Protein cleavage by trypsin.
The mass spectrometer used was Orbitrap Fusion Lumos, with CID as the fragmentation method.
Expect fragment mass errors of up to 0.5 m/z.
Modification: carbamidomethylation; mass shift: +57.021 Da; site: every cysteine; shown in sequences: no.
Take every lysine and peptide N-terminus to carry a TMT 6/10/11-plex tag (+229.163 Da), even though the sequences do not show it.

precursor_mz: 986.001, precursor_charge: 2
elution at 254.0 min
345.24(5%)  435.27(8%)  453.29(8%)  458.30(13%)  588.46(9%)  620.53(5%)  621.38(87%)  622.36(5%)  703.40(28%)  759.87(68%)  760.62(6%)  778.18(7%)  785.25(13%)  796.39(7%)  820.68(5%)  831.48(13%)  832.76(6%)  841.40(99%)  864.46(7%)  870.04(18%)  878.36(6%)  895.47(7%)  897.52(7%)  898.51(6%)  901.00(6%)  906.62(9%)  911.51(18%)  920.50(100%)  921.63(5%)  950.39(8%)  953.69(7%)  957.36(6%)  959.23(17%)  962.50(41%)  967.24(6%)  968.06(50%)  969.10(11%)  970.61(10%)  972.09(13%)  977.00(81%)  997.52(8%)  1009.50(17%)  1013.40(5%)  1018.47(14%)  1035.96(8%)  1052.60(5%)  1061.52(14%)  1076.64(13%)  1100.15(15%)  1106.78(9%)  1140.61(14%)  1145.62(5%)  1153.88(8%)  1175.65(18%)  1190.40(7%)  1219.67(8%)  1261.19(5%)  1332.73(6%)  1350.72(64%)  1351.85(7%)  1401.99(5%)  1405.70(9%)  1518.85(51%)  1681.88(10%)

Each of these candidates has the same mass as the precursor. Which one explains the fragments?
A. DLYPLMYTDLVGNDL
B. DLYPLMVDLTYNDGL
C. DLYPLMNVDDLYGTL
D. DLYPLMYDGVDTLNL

Candidate C. Matches (b and y ions) = 8 for A, 9 for B, 16 for C and 8 for D.

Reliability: near certain, 99%
Ion assignments: [(453.29, "y4"), (796.39, "y7"), (895.47, "y8"), (1009.50, "y9"), (1140.61, "y10"), (1350.72, "y12"), (345.24, "b1"), (458.30, "b2"), (621.38, "b3"), (831.48, "b5"), (962.50, "b6"), (1076.64, "b7"), (1175.65, "b8"), (1405.70, "b10"), (1518.85, "b11"), (1681.88, "b12"), (435.27, "y4-18"), (1332.73, "y12-18"), (977.00, "p-18^2"), (622.36, "b3 iso1"), (1351.85, "y12 iso1")]